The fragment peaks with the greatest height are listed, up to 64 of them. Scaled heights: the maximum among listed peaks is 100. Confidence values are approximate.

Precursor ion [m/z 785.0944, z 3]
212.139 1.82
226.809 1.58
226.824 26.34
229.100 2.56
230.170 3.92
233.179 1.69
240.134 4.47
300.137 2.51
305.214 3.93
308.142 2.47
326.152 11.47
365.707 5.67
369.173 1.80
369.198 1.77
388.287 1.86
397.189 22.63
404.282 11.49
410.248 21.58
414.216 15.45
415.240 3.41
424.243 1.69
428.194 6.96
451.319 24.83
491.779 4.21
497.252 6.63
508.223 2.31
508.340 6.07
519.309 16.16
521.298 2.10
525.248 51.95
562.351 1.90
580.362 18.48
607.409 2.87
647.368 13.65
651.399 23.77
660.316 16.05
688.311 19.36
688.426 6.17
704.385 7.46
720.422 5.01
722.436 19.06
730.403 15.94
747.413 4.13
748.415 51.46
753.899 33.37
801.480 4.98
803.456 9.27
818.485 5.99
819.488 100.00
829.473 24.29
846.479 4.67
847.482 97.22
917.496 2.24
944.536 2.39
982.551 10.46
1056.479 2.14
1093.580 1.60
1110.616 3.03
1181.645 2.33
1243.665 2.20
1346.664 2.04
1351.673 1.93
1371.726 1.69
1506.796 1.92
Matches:
1. [+304.2071]-VDQTVPPMAQYPAAEK[+304.2071] 99%
Mods: a TMTpro tag on the N-terminus and a TMTpro tag on K16; Theoretical neutral mass: 2352.2645 Da; Precursor error: -1.3 ppm; Cleavages seen: 14 of 15; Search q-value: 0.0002; From protein: Adventurous gliding motility protein U (agmU, Q6MMZ1); Taxon: Bdellovibrio bacteriovorus; Observed mass: 2352.261 Da; Residues the ladder does not order: P7-M8
What each peak is: 229.10 -> internal PM, 240.13 -> internal PAA, 300.14 -> internal PMA, 305.21 -> cleaved tag, 326.15 -> internal PPM, 369.17 -> internal PAAE, 397.19 -> internal PPMA, 404.28 -> b1, 410.25 -> y5^2+, 428.19 -> internal PMAQ, 451.32 -> y1, 491.78 -> y6^2+, 519.31 -> b2, 525.25 -> internal PPMAQ, 562.35 -> y2-18, 580.36 -> y2, 647.37 -> b3, 651.40 -> y3, 688.31 -> internal PPMAQY, 720.42 -> a4, 722.44 -> y4, 730.40 -> b4-18, 748.42 -> b4, 753.90 -> y11^2+, 801.48 -> y5-18, 819.49 -> y5, 829.47 -> b5-18, 847.48 -> b5, 944.54 -> b6, 982.55 -> y6, 1093.58 -> y7-17, 1110.62 -> y7, 1181.65 -> y8, 1243.67 -> b9, 1371.73 -> b10, 1506.80 -> y11

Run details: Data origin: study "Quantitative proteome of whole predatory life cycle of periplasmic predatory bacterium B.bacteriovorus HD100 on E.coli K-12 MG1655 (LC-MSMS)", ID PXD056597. The sample was prepared from Bdellovibrio bacteriovorus HD100. Sample details: strain: HD100 and K-12 MG1655; material: cell pellet; genotype: wild type; medium: Ca/HEPES buffer. For digestion, trypsin was used. MS used: Orbitrap Fusion Lumos.